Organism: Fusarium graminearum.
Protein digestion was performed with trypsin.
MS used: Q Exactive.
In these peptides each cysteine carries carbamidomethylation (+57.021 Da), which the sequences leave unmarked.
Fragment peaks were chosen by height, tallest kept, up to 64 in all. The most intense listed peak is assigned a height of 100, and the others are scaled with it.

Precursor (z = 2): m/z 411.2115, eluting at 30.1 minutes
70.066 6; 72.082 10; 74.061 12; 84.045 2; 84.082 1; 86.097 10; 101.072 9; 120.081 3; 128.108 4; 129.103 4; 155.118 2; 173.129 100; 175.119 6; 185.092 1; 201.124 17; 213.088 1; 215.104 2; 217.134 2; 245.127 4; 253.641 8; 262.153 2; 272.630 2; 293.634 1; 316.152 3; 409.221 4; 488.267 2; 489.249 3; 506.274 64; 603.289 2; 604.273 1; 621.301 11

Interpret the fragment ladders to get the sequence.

The precursor is at m/z 411.2115, its charge is 2+, and its neutral mass is 820.408 Da.

Stepping through the y ions from the C-terminus, beginning from water plus a proton (19.018):
y1 175.119: +156.101 = R
y2 262.153: +87.034 = S
y3 409.221: +147.068 = F
y4 506.274: +97.053 = P
y5 621.301: +115.027 = D
What is left from the last y ion to MH+: 200.11 = a gap consistent with L/I + S, or T + V

We read the b series from the N-terminus, starting from a proton (1.007):
b2 201.124: +200.117 = a gap consistent with L/I + S, or T + V
b3 316.152: +115.028 = D

The steps fix {200.117}DPFSR, where a mass stands for residues that they leave open.

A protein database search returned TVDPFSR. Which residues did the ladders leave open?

- TV: calculated 200.116, observed 200.117
The peptide's calculated mass is 820.408 Da.

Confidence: confident
Matched peaks: 173.129 [a2] | 506.274 [y4] | 201.124 [b2] | 74.061 [a1] | 621.301 [y5] | 72.082 [imm. V] | 253.641 [y4 2+] | 175.119 [y1] | 70.066 [imm. P] | 409.221 [y3] | 245.127 [y2-NH3] | 489.249 [y4-NH3] | 316.152 [b3] | 120.081 [imm. F] | 262.153 [y2] | 215.104 [internal-VD] | 603.289 [y5-H2O] | 488.267 [y4-H2O] | 213.088 [internal-DP] | 185.092 [internal-DP-CO] | 604.273 [y5-NH3]